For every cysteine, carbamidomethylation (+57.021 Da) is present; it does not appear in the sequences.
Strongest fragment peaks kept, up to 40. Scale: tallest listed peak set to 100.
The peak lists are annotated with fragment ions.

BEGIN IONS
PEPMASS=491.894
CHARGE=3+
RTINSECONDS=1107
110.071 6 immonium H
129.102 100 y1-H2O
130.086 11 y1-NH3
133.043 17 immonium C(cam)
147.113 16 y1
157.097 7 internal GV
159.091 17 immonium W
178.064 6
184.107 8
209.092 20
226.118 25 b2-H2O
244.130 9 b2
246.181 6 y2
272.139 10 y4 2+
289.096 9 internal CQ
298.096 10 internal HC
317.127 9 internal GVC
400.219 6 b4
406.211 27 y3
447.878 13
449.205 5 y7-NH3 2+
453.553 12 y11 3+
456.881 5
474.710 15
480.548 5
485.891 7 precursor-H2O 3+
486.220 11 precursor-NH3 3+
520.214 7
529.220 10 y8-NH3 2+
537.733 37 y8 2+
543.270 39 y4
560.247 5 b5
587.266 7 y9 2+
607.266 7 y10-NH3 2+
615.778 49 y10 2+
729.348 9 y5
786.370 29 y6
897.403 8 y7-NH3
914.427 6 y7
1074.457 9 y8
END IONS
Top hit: DKGVCQGWHCVK
Chance of being right: 99%
Also possible: none
PTMs: only the fixed ones
Explained intensity: 87%
Bond coverage: 11 of 11
Measured neutral mass: 1472.660 Da
Residues whose order the peaks leave open: none

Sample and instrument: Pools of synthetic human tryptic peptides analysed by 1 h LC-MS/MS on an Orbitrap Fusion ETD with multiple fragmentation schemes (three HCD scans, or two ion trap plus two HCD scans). The sample: run type: standard. Dissociation method: HCD. Material: synthetic peptides.